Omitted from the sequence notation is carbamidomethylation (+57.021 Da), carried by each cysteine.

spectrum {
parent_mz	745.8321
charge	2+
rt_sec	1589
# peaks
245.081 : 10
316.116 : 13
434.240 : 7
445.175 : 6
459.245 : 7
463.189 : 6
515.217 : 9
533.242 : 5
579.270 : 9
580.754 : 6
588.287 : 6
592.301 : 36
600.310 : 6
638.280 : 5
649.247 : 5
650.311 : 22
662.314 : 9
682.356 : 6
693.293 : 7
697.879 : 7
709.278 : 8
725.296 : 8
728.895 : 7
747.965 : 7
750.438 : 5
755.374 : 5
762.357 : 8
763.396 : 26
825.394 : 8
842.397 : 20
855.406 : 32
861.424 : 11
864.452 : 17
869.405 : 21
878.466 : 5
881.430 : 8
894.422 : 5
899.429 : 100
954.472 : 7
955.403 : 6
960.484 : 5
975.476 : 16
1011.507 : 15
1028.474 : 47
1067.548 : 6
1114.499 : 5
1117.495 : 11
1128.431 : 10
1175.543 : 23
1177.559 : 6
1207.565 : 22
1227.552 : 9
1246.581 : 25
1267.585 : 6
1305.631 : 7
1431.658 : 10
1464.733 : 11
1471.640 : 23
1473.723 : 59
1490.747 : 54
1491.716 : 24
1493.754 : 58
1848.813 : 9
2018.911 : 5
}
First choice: DEAFEGSYGTWTK - 99%
Intensity explained: 34%
Bonds covered: 8 of 12
Measured neutral mass: 1489.650 Da
Stretches of unproven order: D1-E2, G9-T10, W11-K13
Fragment assignments:
| m/z | ion |
|---|---|
| 245.081 | b(2) |
| 316.116 | b(3) |
| 434.240 | y(3) |
| 445.175 | b(4)-H2O |
| 463.189 | b(4) |
| 579.270 | y(10)-H2O^2 |
| 592.301 | y(5) |
| 649.247 | b(6) |
| 755.374 | y(6) |
| 825.394 | y(7)-NH3 |
| 842.397 | y(7) |
| 881.430 | y(8)-H2O |
| 899.429 | y(8) |
| 1028.474 | y(9) |
| 1175.543 | y(10) |
| 1246.581 | y(11) |

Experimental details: Organism of origin: Phytophthora nicotianae. Sample conditions: material: zoospore flagella membrane fraction; time: zoospore stage; medium: V8 liquid medium, then 2% water agar for 7 days, zoospores released in water; extract: membrane-enriched (Mem-PER), SDS-PAGE gel band in-gel tryptic digest. Protease for the digest: trypsin. The data come from timsTOF Pro.